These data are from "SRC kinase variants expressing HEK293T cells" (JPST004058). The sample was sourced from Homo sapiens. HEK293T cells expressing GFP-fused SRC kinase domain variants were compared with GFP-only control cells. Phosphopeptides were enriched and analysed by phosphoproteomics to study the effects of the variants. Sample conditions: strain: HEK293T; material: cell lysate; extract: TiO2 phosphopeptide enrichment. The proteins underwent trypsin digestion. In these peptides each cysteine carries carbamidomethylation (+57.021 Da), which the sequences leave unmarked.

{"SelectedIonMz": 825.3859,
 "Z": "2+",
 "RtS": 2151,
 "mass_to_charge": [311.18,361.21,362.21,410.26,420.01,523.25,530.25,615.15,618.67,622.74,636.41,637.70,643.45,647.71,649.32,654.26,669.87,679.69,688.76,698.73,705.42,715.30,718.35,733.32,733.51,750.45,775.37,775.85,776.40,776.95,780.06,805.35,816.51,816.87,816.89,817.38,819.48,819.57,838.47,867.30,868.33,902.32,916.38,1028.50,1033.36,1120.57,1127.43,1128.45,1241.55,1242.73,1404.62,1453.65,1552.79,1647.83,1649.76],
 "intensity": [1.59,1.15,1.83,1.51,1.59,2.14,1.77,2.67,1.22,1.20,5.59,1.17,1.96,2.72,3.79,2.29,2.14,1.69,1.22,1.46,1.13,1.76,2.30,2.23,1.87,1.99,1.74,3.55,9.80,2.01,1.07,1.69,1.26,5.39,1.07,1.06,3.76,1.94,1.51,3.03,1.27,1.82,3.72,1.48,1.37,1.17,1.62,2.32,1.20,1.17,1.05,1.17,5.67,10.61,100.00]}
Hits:
- VPVNLLNS(ph)PDCDVK 0.99
Elemental formula: C67H113N18O26PS | Calculated monoisotopic mass: 1648.7532 Da | Mass error: +2.5 ppm | Bonds covered: 7 of 13 | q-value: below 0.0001 | From protein: Dual specificity protein kinase TTK (TTK, P33981) | Taxon: Homo sapiens | Measured neutral mass: 1648.757 Da | Order not fixed by the main ion series: V3-L5, P9-C11, D12-K14
Fragment annotation: 361.21 [y3], 733.32 [y6], 1127.43 [y9], 1453.65 [y12], 775.85 [y13²⁺], 636.41 [b6], 750.45 [b7], 715.30 [y6-H2O], 916.38 [y8-H3PO4], 819.48 [b8-H3PO4], 776.40 [parent-H3PO4²⁺], 816.87 [parent-NH3²⁺], 1649.76 [parent]